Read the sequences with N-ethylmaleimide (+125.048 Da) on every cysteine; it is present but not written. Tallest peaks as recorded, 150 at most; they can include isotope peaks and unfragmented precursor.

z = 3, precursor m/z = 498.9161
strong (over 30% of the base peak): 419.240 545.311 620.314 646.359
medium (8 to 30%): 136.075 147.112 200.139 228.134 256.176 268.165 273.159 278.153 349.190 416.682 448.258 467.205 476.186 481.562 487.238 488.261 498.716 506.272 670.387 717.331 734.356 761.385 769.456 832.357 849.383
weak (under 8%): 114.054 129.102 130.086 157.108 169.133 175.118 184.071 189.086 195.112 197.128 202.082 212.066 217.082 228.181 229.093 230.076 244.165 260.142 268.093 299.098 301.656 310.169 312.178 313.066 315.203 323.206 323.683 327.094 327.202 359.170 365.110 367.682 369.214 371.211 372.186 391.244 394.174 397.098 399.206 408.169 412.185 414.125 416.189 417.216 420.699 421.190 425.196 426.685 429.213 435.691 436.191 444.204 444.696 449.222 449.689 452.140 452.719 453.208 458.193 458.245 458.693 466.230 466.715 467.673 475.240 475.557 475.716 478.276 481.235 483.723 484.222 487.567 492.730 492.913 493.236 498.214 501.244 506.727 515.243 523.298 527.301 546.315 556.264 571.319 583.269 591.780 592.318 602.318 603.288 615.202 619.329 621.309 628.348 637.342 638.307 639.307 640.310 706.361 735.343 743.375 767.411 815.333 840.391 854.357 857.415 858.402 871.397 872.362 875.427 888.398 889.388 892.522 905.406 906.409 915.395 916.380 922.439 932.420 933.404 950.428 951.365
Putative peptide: RVYSNNDTPVAMK
Assignment confidence: almost certain
Formula: C63H103N19O21S
Theoretical neutral mass: 1493.7297 Da
Error: -2.1 ppm
Share of listed intensity explained: 66%
Cleavages seen: 11 of 12
Residues the ladder does not order: R1-V2
Fragment ions:
147.112 → y1
278.153 → y2
349.190 → y3
448.258 → y4
545.311 → y5
273.159 → y5++
646.359 → y6
323.683 → y6++
761.385 → y7
875.427 → y8
256.176 → b2
419.240 → b3
506.272 → b4
620.314 → b5
734.356 → b6
367.682 → b6++
849.383 → b7
425.196 → b7++
950.428 → b8
475.716 → b8++
129.102 → y1-H2O
130.086 → y1-NH3
260.142 → y2-H2O
628.348 → y6-H2O
743.375 → y7-H2O
857.415 → y8-H2O
858.402 → y8-NH3
429.213 → y8-H2O++
488.261 → b4-H2O
603.288 → b5-NH3
301.656 → b5-H2O++
717.331 → b6-NH3
359.170 → b6-NH3++
832.357 → b7-NH3
416.189 → b7-H2O++
416.682 → b7-NH3++
932.420 → b8-H2O
933.404 → b8-NH3
466.715 → b8-H2O++
467.205 → b8-NH3++
515.243 → b9-H2O++
228.181 → a2
391.244 → a3
478.276 → a4
592.318 → a5
706.361 → a6
922.439 → a8
492.913 → p-H2O+++
169.133 → internal PV-CO
184.071 → internal SN-H2O
189.086 → internal DT-CO
197.128 → internal PV
202.082 → internal SN
217.082 → internal DT
229.093 → internal NN
230.076 → internal ND
268.165 → internal PVA
369.214 → internal TPVA
399.206 → internal PVAM
136.075 → immonium Y
546.315 → y5 isotope
Likely also present: NIVVQQAPK/2 at m/z 498.79, with b2 228.134, y2 244.165, y3 315.203, b3 327.202, y5 571.319, y6 670.387, y7 769.456

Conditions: The study covers Yarrowia lipolytica and Rhodotorula toruloides. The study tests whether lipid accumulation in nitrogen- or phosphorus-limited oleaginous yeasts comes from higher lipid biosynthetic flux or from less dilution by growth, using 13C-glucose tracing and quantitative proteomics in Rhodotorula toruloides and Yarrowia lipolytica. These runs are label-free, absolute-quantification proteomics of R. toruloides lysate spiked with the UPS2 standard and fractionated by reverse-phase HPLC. The sample was digested using trypsin. Fragmentation: HCD.